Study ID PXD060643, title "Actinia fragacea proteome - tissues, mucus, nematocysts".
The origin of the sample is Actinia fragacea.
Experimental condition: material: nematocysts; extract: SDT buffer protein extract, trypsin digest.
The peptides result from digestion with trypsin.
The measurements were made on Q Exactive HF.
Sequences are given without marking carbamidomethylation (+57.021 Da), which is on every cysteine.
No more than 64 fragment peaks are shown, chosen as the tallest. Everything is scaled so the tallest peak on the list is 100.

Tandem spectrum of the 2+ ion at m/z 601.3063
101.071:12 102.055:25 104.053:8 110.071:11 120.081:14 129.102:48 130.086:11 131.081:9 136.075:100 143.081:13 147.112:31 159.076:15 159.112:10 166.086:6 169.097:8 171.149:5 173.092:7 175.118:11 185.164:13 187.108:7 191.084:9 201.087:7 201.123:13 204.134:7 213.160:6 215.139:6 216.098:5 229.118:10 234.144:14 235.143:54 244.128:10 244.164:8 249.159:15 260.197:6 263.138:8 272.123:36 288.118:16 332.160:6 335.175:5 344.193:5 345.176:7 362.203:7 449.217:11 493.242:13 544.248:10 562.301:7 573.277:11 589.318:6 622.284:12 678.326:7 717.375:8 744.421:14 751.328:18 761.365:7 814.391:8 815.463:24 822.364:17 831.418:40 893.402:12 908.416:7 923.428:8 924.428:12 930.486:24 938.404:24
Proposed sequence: GDVVNQDDLVK
Conf.: secure
Runners-up: n/a
Mods: none
Elemental formula: C50H84N14O20
Calculated mass: 1200.5986 Da
Mass error: -0.5 ppm
Intensity explained: 25%
Cleavages seen: 5 of 10
Neutral mass: 1200.598 Da
Order not shown by the fragments: G1-V3, D7-V10
Marked peaks: 101.071 (immonium Q), 129.102 (y1-H2O), 130.086 (y1-NH3), 147.112 (y1), 244.128 (a3), 272.123 (b3), 589.318 (y5), 717.375 (y6), 814.391 (y7-NH3), 831.418 (y7), 930.486 (y8)